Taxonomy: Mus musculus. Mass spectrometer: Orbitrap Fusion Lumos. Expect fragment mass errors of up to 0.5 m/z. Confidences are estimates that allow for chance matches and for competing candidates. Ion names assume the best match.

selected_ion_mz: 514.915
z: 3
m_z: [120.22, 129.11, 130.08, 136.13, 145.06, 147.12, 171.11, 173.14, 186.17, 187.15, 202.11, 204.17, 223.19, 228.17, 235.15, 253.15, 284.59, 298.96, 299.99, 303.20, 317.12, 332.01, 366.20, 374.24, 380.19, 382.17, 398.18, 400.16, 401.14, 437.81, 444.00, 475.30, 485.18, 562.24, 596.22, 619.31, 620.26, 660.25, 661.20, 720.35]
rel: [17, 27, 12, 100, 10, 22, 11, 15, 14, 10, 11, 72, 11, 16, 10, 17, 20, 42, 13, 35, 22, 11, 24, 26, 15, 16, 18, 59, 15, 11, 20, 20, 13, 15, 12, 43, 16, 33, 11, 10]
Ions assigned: y1 +K (147.12), y2 +G (204.17), y3 +V (303.20), y4 +A (374.24), y5 +T (475.30), y6 +S (562.24), y7 +G (619.31), y8 +T (720.35), b3 +FDH (400.16), b5 +IM[+15.9949] (660.25), y1-H2O (129.11), y2-H2O (186.17), b3-H2O (382.17), a2 (235.15), immonium Y (136.13), b3 M+1 (401.14), y7 M+1 (620.26), b5 M+1 (661.20)
Rank 1: FDHIM[+15.9949]YTGSTAVGK
Conf.: almost certain
Modifications: oxidation on M5; Elemental formula: C68H103N17O22S; Calculated mass: 1541.7184 Da; Explained intensity: 61%; Bond coverage: 10 of 13; Neutral mass: 1541.723 Da; Residues the ladder does not order: F1-H3, I4-M5